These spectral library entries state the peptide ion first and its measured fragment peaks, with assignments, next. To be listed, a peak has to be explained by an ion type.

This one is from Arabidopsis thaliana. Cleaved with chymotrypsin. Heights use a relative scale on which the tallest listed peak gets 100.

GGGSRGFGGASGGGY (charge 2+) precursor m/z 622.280
mz[239.100] = 20 (y2)
mz[296.128] = 27 (y3)
mz[335.133] = 15 (y4-H2O)
mz[353.144] = 13 (y4)
mz[402.694] = 12 (b10 2+)
mz[415.208] = 11 (b5)
mz[440.179] = 21 (y5)
mz[465.718] = 16 (b12-H2O 2+)
mz[472.233] = 11 (b6)
mz[503.227] = 37 (b13 2+)
mz[522.735] = 19 (b14-H2O 2+)
mz[565.265] = 13 (y13 2+)
mz[591.297] = 66 (a7)
mz[613.278] = 14 (precursor-H2O 2+)
mz[619.293] = 29 (b7)
mz[676.317] = 29 (b8)
mz[733.336] = 53 (b9)
mz[804.373] = 81 (b10)
mz[891.404] = 100 (b11)
mz[948.426] = 61 (b12)
mz[1005.450] = 52 (b13)
mz[1062.486] = 27 (b14)
Confidence in the match: near certain, 99%

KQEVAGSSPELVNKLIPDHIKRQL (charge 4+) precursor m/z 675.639
mz[357.176] = 1 (int(QEV))
mz[386.205] = 2 (b3)
mz[485.272] = 3 (b4)
mz[544.358] = 5 (y4)
mz[556.309] = 2 (b5)
mz[560.339] = 1 (y9 2+)
mz[613.328] = 2 (b6)
mz[657.440] = 4 (y5)
mz[680.925] = 2 (y11 2+)
mz[700.362] = 3 (b7)
mz[769.383] = 3 (b8-H2O)
mz[787.396] = 8 (b8)
mz[794.498] = 6 (y6)
mz[1006.580] = 15 (y8)
mz[1013.490] = 8 (b10)
mz[1098.584] = 1 (a11)
mz[1119.662] = 2 (y9)
mz[1120.670] = 2 (y9 isotope)
mz[1126.571] = 4 (b11)
mz[1232.749] = 5 (y10)
mz[1360.831] = 6 (y11)
mz[1457.854] = 2 (y12-NH3)
mz[1474.887] = 11 (y12)
mz[1555.932] = 3 (y13-H2O)
mz[1573.958] = 7 (y13)
mz[1580.864] = 3 (b15)
mz[1687.037] = 7 (y14)
mz[1693.946] = 3 (b16)
mz[1798.070] = 1 (y15-H2O)
mz[1816.084] = 4 (y15)
mz[1895.119] = 2 (y16-H2O)
mz[1896.118] = 2 (y16-NH3)
mz[1906.036] = 2 (b18)
mz[1913.137] = 23 (y16)
mz[2000.160] = 6 (y17)
mz[2043.072] = 4 (b19)
mz[2126.196] = 2 (y19-H2O)
mz[2144.218] = 7 (y19)
mz[2197.243] = 2 (y20-H2O)
mz[2215.255] = 10 (y20)
mz[2314.324] = 2 (y21)
mz[2425.365] = 2 (y22-H2O)
mz[2443.376] = 3 (y22)
mz[2554.410] = 4 (y23-NH3)
mz[2571.425] = 3 (y23)
mz[2699.530] = 100 (precursor)
Confidence in the match: near certain, 99%